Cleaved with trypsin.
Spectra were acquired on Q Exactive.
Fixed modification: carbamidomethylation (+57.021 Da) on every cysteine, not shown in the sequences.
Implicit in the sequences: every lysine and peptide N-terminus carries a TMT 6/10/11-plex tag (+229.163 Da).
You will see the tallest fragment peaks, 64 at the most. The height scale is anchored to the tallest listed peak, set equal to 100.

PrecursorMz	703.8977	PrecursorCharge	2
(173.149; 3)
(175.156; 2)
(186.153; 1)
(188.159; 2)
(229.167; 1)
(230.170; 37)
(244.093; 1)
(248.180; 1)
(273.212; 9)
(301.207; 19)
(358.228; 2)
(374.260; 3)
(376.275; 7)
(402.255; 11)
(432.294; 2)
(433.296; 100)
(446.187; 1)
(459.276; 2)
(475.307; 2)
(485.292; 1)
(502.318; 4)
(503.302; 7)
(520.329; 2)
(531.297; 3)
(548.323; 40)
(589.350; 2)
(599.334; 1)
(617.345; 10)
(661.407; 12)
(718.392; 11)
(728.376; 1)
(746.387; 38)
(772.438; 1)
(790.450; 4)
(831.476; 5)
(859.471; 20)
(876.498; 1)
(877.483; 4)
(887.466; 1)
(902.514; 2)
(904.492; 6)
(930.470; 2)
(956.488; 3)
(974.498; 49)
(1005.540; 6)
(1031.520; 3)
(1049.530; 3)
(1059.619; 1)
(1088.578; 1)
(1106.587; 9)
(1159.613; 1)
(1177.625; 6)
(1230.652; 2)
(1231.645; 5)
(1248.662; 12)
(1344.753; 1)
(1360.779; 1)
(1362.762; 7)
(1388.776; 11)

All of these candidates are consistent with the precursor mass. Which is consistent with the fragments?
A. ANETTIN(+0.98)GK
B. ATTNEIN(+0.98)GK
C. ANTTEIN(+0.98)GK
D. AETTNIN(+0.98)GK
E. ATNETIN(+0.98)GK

B
The number of matched b and y ions is 10 for A, 16 for B, 12 for C, 12 for D and 12 for E.

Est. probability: 99%
Fragment assignments:
mz,ion
230.170,whole tag
244.093,int NE
273.212,a1
301.207,b1
374.260,a2
376.275,y1
402.255,b2
433.296,y2
446.187,int TTNE
475.307,a3
485.292,b3-H2O
503.302,b3
531.297,y3-NH3
548.323,y3
589.350,a4
599.334,b4-H2O
617.345,b4
661.407,y4
718.392,a5
728.376,b5-H2O
746.387,b5
772.438,y5-H2O
790.450,y5
831.476,a6
859.471,b6
887.466,y6-NH3
904.492,y6
956.488,b7-H2O
974.498,b7
1005.540,y7
1031.520,b8
1088.578,y8-H2O
1106.587,y8